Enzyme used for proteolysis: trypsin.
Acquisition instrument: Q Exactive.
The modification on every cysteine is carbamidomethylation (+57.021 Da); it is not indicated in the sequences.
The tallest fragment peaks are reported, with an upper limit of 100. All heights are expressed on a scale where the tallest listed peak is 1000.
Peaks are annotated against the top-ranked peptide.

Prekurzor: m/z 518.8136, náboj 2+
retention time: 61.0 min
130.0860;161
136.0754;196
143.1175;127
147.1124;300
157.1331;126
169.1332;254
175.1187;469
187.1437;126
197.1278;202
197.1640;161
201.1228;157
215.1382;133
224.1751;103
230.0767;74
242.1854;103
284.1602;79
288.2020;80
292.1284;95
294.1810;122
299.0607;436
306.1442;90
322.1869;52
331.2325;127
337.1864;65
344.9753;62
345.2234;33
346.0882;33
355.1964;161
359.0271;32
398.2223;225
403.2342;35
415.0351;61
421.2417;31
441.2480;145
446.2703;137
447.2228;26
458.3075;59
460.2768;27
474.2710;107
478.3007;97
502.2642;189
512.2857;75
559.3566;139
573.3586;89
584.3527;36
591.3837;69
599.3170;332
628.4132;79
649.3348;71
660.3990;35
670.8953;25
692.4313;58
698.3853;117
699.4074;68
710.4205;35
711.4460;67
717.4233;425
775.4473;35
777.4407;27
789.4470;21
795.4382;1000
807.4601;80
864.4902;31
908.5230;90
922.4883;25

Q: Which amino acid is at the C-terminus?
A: Residue: lysine (K).

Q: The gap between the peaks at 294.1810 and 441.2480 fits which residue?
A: A residue mass of 147.0684, that of phenylalanine (F), matches the observed gap of 147.0670.

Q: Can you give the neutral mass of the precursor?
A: The expression (m/z − 1.00728) × 2 evaluates to 1035.613 Da.

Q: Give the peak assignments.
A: 147.11 y1+, 294.18 y2+, 441.25 y3+, 512.29 y4+, 599.32 y5+, 698.39 y6+, 795.44 y7+, 398.22 y7++, 908.52 y8+, 242.19 b2+, 130.09 y1-NH3+, 224.18 b2-H2O+, 284.16 int PVS, 306.14 int SAF, 355.20 int PVSA, 502.26 int PVSAF, 649.33 int PVSAFF

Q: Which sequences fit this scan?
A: KLPVSAFFK, probability 0.99

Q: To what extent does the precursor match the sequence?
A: The calculated m/z equals 518.8131; accordingly, the error equals +0.9 ppm.

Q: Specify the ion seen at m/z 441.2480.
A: That peak, m/z 441.2480, is y3+: the last 3 residues (FFK), charge 1+.

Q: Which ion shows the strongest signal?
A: m/z 795.4382 is labelled y7+, which refers to the last 7 residues (PVSAFFK), charge 1+.

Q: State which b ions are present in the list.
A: b2.